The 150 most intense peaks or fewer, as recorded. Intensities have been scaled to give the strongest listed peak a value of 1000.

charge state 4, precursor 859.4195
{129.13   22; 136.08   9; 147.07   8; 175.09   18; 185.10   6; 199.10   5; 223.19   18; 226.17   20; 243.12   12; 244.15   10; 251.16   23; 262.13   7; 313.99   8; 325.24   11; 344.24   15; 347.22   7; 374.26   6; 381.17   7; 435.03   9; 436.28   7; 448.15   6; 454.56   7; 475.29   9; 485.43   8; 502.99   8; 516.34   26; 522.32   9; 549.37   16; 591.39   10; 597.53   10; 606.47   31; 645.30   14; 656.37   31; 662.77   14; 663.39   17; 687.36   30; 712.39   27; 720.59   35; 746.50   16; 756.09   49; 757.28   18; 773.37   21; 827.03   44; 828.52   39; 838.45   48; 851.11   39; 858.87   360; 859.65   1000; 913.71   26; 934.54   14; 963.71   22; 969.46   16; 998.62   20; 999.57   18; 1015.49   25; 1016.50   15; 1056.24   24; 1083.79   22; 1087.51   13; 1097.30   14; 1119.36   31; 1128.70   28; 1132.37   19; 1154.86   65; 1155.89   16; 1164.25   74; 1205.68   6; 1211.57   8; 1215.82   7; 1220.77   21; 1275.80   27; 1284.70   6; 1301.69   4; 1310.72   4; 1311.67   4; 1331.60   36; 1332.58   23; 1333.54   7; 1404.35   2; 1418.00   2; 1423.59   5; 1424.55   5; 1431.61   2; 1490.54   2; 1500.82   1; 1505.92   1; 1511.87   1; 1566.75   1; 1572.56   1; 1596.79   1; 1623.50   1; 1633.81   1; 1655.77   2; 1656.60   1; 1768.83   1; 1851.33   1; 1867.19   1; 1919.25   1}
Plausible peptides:
* RSHFQPDTQNLDAVAVPKVPDSESEPDTAQR (99%)
Monoisotopic mass: 3433.6498 Da
Cleavages seen: 18 of 30
Protein match: Ribosomal RNA processing protein 1 homolog B (Rrp1b, Q91YK2)
Order not shown by the fragments: R1-H3, F4-Q5, P6-D7, A15-V16, P17-V19, P20-D21, S22-E25, A29-Q30
Identified fragments:
b(13)^2: 756.09
y(15)^2: 828.52
y(12): 1331.60
b(12)^2: 720.59
b(5): 656.37
y(10): 1119.36
b(10)^2: 606.47
y(6): 687.36
y(17)^2: 913.71
y(20)^2: 1056.24
y(12) M+1: 1332.58
a(1): 129.13
y(19)^2: 998.62
b(2)-H2O: 226.17
y(1): 175.09
b(8): 969.46
b(9)^2: 549.37
y(6)^2: 344.24
b(11)^2: 662.77
b(9): 1097.30
y(4): 475.29
b(7)^2: 435.03
b(10): 1211.57
b(8)^2: 485.43
b(3): 381.17
y(3): 374.26
b(26)^2: 1423.59
y(15): 1655.77
y(15) M+1: 1656.60

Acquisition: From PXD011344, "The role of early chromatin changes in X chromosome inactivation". The sample derives from Mus musculus. Sample conditions: strain: TX1072 female embryonic stem cell line or derived clone; material: embryonic stem cell nuclear extract; extract: anti-FLAG immunoprecipitation, on-bead digest. Digest: trypsin. Which instrument and fragmentation? Orbitrap Fusion and HCD. Fragments were measured at unit resolution, so match them within 0.5 m/z.